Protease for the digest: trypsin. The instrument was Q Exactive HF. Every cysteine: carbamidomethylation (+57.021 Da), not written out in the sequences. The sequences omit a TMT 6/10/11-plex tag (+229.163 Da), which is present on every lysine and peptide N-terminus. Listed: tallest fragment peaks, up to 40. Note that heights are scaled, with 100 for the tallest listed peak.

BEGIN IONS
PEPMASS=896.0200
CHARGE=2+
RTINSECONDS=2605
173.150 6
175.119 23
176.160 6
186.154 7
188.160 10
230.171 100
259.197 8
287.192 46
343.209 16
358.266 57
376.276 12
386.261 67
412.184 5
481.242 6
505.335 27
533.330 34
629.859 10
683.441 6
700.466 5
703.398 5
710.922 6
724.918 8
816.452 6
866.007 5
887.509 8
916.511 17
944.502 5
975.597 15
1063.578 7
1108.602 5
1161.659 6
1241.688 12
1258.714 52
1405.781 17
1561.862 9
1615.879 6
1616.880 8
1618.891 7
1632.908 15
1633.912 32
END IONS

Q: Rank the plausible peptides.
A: GVFPGEQFKPAR (confidence 99%)

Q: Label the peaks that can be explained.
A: 175.119 [y1], 343.209 [y3], 700.466 [y4], 975.597 [y6], 1161.659 [y8], 1258.714 [y9], 629.859 [y9++], 1405.781 [y10], 703.398 [y10++], 287.192 [b1], 386.261 [b2], 533.330 [b3], 816.452 [b6], 944.502 [b7], 724.918 [b9++], 683.441 [y4-NH3], 1241.688 [y9-NH3], 259.197 [a1], 358.266 [a2], 505.335 [a3], 916.511 [a7], 887.509 [precursor-NH3++], 412.184 [int(PGEQ)], 230.171 [whole tag]